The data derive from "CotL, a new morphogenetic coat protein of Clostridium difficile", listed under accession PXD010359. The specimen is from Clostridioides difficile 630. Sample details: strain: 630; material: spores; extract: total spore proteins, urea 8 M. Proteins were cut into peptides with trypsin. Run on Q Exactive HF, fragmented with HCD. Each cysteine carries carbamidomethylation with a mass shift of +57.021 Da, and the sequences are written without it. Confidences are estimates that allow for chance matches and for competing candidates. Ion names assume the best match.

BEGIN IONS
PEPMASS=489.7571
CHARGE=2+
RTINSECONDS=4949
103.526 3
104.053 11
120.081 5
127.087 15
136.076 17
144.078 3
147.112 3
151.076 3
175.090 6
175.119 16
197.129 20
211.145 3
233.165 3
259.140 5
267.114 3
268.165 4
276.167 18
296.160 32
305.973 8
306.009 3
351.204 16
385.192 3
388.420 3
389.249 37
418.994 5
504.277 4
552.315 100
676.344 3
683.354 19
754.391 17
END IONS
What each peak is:
ion	m/z
y1 +R	175.119
y2 +T	276.167
y3 +L	389.249
y4 +Y	552.315
y5 +M	683.354
y6 +A	754.391
b3 +[-17.0265]-QIA	296.160
y2-NH3	259.140
a2	197.129
a3	268.165
immonium M	104.053
immonium Y	136.076
Interpretation: [-17.0265]-QIAMYLTR
Match confidence: 99%
Modifications: cyclisation to pyroglutamate on the N-terminus
Monoisotopic mass: 977.5004 Da
Error: -0.8 ppm
Bonds covered: 6 of 7
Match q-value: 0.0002
Precursor neutral mass: 977.500 Da